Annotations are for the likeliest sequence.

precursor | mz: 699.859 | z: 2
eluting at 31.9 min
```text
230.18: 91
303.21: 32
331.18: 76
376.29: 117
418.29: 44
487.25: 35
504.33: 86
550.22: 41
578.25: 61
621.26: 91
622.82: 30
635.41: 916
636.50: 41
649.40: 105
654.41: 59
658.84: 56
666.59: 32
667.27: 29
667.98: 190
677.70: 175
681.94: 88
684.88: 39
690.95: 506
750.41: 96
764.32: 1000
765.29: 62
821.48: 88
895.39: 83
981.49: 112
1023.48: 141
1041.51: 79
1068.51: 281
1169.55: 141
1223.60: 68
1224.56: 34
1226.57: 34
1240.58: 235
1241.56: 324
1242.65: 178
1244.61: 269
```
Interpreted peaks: 764.32 (b5); 635.41 (y3); 690.95 (precursor-H2O²⁺); 1068.51 (y7); 1023.48 (b7); 376.29 (y1); 981.49 (y6); 649.40 (b4); 750.41 (y4); 821.48 (y5); 504.33 (y2); 895.39 (b6); 331.18 (b1); 765.29 (b5 M+1); 578.25 (b3); 418.29 (b2); 550.22 (a3); 636.50 (y3 M+1); 487.25 (y2-NH3); 303.21 (a1)
Assignment: (+229.16)-TSC(+57.02)ADMQK(+229.16) (confidence 0.99)
Modifications: a TMT 6/10/11-plex tag on the N-terminus, carbamidomethylation on C3 and a TMT 6/10/11-plex tag on K8
Molecular formula: C51[13C]8H101N13[15N]2O19S2
Cleavages seen: 7 of 7
Protein's organism: Homo sapiens
Precursor neutral mass: 1397.703 Da
Order taken from the database: none

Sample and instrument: The sample comes from Homo sapiens. The sample: fraction: 18. Cleaved with trypsin. Fragmentation: CID; instrument: Orbitrap Fusion Lumos. Fragment m/z values are accurate only to about 0.5.